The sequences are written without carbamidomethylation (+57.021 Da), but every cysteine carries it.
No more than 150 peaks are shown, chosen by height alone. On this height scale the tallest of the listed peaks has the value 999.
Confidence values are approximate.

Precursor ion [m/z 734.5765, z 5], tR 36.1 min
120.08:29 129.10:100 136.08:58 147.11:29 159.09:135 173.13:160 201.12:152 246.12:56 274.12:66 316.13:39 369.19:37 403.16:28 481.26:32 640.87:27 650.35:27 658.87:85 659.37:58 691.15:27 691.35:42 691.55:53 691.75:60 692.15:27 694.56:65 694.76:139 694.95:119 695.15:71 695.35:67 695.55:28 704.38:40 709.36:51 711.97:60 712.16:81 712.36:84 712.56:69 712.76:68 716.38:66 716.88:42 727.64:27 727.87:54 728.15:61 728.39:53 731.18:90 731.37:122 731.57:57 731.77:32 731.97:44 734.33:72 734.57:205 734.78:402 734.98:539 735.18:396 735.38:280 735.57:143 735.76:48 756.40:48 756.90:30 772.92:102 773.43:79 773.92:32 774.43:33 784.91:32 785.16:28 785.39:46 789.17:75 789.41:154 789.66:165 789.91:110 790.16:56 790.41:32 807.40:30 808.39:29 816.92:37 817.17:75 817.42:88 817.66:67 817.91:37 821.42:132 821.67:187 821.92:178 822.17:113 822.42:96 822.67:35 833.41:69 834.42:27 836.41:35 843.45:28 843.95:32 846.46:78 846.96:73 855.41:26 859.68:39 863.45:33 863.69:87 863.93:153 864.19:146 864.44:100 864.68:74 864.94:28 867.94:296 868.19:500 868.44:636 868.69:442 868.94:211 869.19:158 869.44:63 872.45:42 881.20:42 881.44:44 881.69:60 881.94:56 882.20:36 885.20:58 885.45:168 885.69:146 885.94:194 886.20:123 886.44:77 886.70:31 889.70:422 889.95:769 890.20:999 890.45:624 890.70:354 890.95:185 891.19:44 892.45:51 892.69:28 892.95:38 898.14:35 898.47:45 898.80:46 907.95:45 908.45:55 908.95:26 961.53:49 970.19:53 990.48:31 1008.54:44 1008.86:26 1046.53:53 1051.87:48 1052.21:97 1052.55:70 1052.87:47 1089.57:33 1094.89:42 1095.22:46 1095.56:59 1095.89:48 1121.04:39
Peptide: ISWEMDSKSKDRITHYFIDLNKKENKNSNK
How sure: 0.90
Modifications: none | Molecular formula: C160H254N46O51S | Taxon: Homo sapiens | Precursor neutral mass: 3667.846 Da
What each peak is: y1 = 147.11; y7 = 833.41; y8++ = 481.26; y11++ = 658.87; y12++ = 716.38; y13++ = 772.92; y14++ = 846.46; y22+++ = 898.14; y26+++ = 1051.87; y27+++ = 1094.89; b2 = 201.12; b15++ = 907.95; y1-H2O = 129.10; y11-NH3++ = 650.35; b3-H2O = 369.19; a2 = 173.13; p^5 = 734.57; imm(F) = 120.08; imm(Y) = 136.08; imm(W) = 159.09; y11++ M+1 = 659.37; y12++ M+1 = 716.88; p^5 M+1 = 734.78; p^5 M+2 = 734.98; p^5 M+3 = 735.18; y13++ M+1 = 773.43; y13++ M+2 = 773.92; y7 M+1 = 834.42; y14++ M+1 = 846.96; b15++ M+1 = 908.45; b15++ M+2 = 908.95; y26+++ M+1 = 1052.21; y26+++ M+2 = 1052.55; y26+++ M+3 = 1052.87; y27+++ M+1 = 1095.22; y27+++ M+2 = 1095.56

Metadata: The sample analysed here came from Homo sapiens. The digestion used trypsin. Fragmentation type: HCD.